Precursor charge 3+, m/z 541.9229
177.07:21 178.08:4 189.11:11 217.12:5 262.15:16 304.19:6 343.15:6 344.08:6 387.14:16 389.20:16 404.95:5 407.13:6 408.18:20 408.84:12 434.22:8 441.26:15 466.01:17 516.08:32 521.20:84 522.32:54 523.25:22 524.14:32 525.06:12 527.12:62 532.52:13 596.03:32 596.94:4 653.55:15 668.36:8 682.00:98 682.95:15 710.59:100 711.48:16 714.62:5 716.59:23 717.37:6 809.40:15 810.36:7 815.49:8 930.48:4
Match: [+57.0215]-FGGDFLDFQVHER, leaning; else FGGD[+57.0215]FLDFQVHER, doubtful
Protein: Actin-related protein 7 (ARP7, Q12406)
Position in protein: 184-196
Neutral mass: 1622.747 Da
What each peak is (best match):
177.07 21 a1
178.08 4 n/a
189.11 11 n/a
217.12 5 n/a
262.15 16 b2
304.19 6 y2
343.15 6 n/a
344.08 6 n/a
387.14 16 n/a
389.20 16 n/a
404.95 5 n/a
407.13 6 n/a
408.18 20 y6²⁺
408.84 12 n/a
434.22 8 b4
441.26 15 y3
466.01 17 y7²⁺
516.08 32 n/a
521.20 84 n/a
522.32 54 n/a
523.25 22 n/a
524.14 32 n/a
525.06 12 n/a
527.12 62 n/a
532.52 13 n/a
596.03 32 y9²⁺
596.94 4 n/a
653.55 15 y10²⁺
668.36 8 y5
682.00 98 y11²⁺
682.95 15 n/a
710.59 100 y12²⁺
711.48 16 n/a
714.62 5 n/a
716.59 23 b12-H2O²⁺
717.37 6 n/a
809.40 15 b7
810.36 7 b7 13C
815.49 8 y6
930.48 4 y7

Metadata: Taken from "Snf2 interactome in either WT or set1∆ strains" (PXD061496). Taxonomy: Saccharomyces cerevisiae. Sample details: material: Snf2-GFP affinity purification; extract: GFP nanobody pull-down, in-gel trypsin digest. Enzymatic digestion was performed using trypsin. Instrument: Orbitrap Fusion. Fragments were measured at unit resolution, so match them within 0.5 m/z.